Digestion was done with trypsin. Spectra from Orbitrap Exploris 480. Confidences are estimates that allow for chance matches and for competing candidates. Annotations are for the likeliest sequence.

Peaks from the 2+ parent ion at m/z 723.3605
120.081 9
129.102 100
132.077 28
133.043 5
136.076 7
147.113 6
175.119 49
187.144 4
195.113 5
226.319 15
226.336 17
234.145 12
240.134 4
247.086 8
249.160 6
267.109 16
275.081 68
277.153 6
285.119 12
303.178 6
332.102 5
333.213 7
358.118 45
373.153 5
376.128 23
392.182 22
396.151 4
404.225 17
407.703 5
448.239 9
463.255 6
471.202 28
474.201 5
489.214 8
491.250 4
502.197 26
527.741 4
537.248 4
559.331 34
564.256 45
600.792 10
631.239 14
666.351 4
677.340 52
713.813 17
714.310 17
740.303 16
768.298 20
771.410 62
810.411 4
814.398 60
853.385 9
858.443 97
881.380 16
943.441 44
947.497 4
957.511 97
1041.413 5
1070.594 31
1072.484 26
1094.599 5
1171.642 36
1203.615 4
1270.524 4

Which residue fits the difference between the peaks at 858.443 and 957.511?
They sit 99.068 apart, and that matches valine (V) (residue mass 99.068).

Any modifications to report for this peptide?
Yes, the peptide is modified: carbamidomethylation on C2.

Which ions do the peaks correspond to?
m/z 175.12: y1 +R
m/z 559.33: y6
m/z 771.41: y8 +PD
m/z 858.44: y9 +S
m/z 957.51: y10 +V
m/z 1070.59: y11 +I
m/z 1171.64: y12 +T
m/z 275.08: b2 +NC(cam)
m/z 376.13: b3 +T
m/z 489.21: b4 +I
m/z 358.12: b3-H2O
m/z 471.20: b4-H2O
m/z 247.09: a2
m/z 133.04: imm C(cam)

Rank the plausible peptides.
#1 NC(cam)TIVSPDAGGAKR (0.99)

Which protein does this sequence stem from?
Ribose-phosphate pyrophosphokinase 1 (Prps1, P60892), residues 164 to 177; the same sequence is also encoded elsewhere (other genes: 2).

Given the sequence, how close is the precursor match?
That is an error of -1.9 ppm, since the calculated m/z is 723.3619.